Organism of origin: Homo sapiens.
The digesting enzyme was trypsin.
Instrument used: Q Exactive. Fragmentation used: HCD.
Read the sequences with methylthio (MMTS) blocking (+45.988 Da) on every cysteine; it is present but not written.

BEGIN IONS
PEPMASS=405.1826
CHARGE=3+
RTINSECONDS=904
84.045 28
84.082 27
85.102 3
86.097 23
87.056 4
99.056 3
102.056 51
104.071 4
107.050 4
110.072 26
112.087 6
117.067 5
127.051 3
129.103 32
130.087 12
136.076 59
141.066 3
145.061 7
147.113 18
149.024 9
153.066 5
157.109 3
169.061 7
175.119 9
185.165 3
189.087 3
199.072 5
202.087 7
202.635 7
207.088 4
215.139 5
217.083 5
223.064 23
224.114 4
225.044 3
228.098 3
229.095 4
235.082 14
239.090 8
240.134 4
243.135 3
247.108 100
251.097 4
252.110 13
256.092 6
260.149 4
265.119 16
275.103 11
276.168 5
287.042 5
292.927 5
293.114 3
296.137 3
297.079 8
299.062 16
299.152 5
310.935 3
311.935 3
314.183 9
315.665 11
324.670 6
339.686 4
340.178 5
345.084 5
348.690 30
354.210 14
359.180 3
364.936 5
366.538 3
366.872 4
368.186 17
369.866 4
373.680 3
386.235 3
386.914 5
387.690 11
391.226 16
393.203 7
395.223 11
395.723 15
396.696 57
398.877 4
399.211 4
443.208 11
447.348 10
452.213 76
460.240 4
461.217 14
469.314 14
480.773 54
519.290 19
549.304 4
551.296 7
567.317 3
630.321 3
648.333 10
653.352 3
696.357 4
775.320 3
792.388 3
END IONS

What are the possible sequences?
EYEGSEDTRK, very strong

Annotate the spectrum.
imm. E-H2O (84.045) | imm. K-NH3 (84.082) | a1 (102.056) | imm. R-NH3 (112.087) | y1-H2O (129.103) | y1-NH3 (130.087) | imm. Y (136.076) | y1 (147.113) | y3²⁺ (202.635) | y4²⁺ (260.149) | a2 (265.119) | b2-H2O (275.103) | b2 (293.114) | y5-H2O²⁺ (315.665) | y5²⁺ (324.670) | y6-H2O²⁺ (359.180) | y6²⁺ (368.186) | y7-H2O²⁺ (387.690) | y7²⁺ (396.696) | y8-H2O²⁺ (452.213) | y8²⁺ (461.217) | y4 (519.290) | y5-H2O (630.321) | y5 (648.333) | y7 (792.388)

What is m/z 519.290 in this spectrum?
The identity of the m/z 519.290 peak is y4: the last 4 residues (DTRK), charge 1+.

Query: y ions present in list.
y1, y3, y4, y5, y6, y7 and y8.